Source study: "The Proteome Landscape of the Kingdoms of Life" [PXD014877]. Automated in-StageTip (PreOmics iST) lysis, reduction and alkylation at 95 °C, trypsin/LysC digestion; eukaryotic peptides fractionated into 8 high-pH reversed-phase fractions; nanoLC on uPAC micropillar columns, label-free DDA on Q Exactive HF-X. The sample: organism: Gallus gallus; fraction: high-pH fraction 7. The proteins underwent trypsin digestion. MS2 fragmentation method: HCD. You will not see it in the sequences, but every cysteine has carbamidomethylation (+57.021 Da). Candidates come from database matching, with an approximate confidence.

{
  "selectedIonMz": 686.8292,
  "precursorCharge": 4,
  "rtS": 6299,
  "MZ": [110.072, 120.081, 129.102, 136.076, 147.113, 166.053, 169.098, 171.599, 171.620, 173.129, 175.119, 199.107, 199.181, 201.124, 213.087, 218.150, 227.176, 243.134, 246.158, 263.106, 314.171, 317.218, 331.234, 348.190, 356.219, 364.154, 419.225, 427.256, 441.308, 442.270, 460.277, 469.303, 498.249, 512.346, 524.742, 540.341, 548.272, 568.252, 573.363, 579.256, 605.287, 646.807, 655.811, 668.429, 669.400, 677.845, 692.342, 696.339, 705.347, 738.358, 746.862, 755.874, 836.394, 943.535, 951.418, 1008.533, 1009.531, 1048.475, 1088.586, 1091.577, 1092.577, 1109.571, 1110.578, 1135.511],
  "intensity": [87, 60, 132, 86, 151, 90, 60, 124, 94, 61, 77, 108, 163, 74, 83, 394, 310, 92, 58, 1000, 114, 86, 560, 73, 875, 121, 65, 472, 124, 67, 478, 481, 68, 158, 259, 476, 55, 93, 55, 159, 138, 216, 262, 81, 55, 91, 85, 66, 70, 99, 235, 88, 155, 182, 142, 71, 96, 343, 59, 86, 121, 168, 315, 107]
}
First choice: TN(+0.98)HIGHTGYLNTVTVSPDGSLCASGGK
Confidence: possible
Alternative assignments: TNHIGHTGYLN(+0.98)TVTVSPDGSLCASGGK, unlikely
The site of the modification is ambiguous.
Assignments, taking the likeliest candidate: {"110.072": "Imm-H", "129.102": "y1-H2O", "136.076": "Imm-Y", "147.113": "y1", "348.190": "y4", "419.225": "y5", "524.742": "y11^2", "548.272": "b10^2", "568.252": "y12^2", "579.256": "y6", "605.287": "b11^2", "646.807": "b12-H2O^2", "655.811": "b12^2", "692.342": "y7", "696.339": "b13-H2O^2", "705.347": "b13^2", "746.862": "b14-H2O^2", "755.874": "b14^2", "836.394": "y9", "951.418": "y10", "1048.475": "y11", "1135.511": "y12"}